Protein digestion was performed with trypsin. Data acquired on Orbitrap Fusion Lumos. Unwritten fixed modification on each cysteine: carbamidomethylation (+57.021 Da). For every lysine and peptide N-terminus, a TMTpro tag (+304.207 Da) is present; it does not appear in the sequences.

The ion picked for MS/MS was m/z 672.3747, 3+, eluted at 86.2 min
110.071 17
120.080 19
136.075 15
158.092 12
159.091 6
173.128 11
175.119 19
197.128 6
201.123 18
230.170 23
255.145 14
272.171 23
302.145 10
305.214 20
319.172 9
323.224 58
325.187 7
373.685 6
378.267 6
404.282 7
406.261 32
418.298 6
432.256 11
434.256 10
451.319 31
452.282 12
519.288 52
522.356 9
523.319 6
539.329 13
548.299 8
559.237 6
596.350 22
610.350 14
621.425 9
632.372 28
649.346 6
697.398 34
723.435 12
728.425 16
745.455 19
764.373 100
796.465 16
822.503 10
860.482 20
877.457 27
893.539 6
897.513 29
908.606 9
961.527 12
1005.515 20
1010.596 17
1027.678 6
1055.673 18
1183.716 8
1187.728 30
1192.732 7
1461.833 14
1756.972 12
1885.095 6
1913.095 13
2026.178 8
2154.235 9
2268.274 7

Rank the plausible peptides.
  ENTDIQLTVTGPGIPR (0.99)

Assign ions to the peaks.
{"y_1-17": 158.092, "y_1": 175.119, "y_2-17": 255.145, "y_2": 272.171, "tag ion": 305.214, "GPGI internal": 325.187, "a_1": 406.261, "b_1": 434.256, "y_5": 539.329, "b_2": 548.299, "y_6": 596.350, "b_3": 649.346, "y_7": 697.398, "b_4": 764.373, "y_8": 796.465, "b_5": 877.457, "y_9": 897.513, "b_6": 1005.515, "y_10": 1010.596}

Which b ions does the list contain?
b1, b2, b3, b4, b5 and b6.

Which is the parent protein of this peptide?
CD109 antigen (Cd109, Q8R422), residues 1202 to 1217.